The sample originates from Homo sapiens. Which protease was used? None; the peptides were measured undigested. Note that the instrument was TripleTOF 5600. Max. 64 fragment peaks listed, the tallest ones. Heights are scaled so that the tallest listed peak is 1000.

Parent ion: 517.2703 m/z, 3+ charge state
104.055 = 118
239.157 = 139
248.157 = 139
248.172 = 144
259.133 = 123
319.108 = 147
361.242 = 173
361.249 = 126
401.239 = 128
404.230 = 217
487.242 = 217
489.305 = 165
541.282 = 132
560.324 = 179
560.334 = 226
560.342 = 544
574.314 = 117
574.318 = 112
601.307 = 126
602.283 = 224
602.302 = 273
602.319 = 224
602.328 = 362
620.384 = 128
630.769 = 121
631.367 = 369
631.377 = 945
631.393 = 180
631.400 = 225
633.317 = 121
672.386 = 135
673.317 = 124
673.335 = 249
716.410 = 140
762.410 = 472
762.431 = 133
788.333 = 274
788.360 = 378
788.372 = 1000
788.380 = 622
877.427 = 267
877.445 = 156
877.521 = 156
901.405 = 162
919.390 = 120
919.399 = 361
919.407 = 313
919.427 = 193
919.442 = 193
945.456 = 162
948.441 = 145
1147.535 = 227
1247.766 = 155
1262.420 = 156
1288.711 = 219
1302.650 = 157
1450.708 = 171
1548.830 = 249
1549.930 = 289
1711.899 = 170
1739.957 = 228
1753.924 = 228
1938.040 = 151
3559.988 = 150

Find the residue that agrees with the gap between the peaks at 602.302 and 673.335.
The spacing of 71.033 matches alanine (A), whose residue mass is 71.037.

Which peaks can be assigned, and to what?
  104.055 immonium M
  248.157 y2
  361.242 y3
  489.305 y4
  560.342 y5
  602.302 b5
  631.377 y6
  673.335 b6
  762.410 y7
  788.372 b7
  877.445 y8
  901.405 b8-18
  919.407 b8
  1302.650 b12

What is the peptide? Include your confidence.
RSWTAADMAAQITK 90%